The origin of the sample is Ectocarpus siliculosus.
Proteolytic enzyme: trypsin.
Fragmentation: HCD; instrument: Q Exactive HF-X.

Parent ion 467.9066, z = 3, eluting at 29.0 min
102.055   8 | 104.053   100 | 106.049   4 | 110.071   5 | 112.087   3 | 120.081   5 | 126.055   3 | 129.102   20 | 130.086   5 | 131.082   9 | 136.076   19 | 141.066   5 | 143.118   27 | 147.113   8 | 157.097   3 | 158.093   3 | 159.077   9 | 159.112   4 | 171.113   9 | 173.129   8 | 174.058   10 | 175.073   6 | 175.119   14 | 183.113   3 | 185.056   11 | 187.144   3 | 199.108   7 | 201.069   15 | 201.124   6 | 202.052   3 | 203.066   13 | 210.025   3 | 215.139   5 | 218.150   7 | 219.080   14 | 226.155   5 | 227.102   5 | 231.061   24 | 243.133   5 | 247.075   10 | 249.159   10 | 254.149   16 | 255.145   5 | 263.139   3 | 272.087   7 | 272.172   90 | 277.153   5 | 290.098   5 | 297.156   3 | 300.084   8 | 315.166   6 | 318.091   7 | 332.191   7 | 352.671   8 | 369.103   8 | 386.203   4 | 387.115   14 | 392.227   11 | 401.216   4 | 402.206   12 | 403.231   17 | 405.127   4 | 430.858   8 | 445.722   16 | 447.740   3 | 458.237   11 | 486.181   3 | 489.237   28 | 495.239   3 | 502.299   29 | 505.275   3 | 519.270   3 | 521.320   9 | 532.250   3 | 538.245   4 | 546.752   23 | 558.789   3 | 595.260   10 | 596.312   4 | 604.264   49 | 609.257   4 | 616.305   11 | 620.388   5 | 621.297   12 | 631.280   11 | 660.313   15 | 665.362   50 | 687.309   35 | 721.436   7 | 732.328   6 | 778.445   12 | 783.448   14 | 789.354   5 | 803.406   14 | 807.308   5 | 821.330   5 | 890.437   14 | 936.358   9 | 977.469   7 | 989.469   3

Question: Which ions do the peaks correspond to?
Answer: 147.113: y1+, 532.250: y4+, 660.313: y6+, 789.354: y7+, 989.469: y9+, 495.239: y9++, 616.305: y11++, 171.113: b2+, 129.102: y1-H2O+, 130.086: y1-NH3+, 596.312: y6-CH4SO+, 143.118: a2+, 102.055: immonium E, 104.053: immonium M, 110.071: immonium H

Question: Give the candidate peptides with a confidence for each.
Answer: AVIETVEAGHM[Oxidation]TK
Posterior probability: 98%
Another precursor seems to contribute: GTIYVANAK (2+), giving 159.077: b2+, 218.150: y2+, 332.191: y3+, 403.231: y4+, 502.299: y5+, 665.362: y6+, 778.445: y7+